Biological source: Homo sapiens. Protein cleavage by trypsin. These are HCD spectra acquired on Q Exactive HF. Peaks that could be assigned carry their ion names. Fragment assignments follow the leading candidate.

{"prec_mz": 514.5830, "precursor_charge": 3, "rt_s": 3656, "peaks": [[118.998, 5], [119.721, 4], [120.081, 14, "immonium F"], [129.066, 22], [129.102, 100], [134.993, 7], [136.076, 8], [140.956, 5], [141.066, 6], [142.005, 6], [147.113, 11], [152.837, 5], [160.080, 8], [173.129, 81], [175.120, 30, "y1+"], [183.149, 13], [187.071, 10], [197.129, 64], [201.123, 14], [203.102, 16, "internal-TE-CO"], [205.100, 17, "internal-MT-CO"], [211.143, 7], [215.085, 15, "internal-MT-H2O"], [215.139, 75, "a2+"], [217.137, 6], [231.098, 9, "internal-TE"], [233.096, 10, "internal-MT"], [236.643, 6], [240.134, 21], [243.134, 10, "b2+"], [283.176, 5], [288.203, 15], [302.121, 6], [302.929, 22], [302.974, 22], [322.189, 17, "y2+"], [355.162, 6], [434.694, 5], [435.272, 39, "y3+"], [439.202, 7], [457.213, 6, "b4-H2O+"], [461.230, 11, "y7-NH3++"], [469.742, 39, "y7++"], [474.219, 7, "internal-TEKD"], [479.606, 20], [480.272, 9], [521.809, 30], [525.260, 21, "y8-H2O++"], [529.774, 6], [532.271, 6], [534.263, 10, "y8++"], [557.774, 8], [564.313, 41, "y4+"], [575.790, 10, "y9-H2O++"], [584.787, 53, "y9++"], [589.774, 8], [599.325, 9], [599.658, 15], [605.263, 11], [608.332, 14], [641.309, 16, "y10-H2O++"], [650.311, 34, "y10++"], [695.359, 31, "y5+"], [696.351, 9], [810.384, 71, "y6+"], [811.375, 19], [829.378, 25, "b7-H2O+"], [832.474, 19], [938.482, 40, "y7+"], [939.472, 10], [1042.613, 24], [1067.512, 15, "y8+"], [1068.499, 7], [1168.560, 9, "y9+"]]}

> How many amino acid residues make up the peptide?
Length: 12 residues.

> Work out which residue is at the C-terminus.
Arginine, symbol R.

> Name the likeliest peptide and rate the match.
EIMTEKDMELFR (prob. 99%)

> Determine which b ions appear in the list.
b2.

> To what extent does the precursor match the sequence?
Using the theoretical m/z of 514.5828, one obtains an error of +0.4 ppm.

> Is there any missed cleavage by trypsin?
The count is 1, after K6.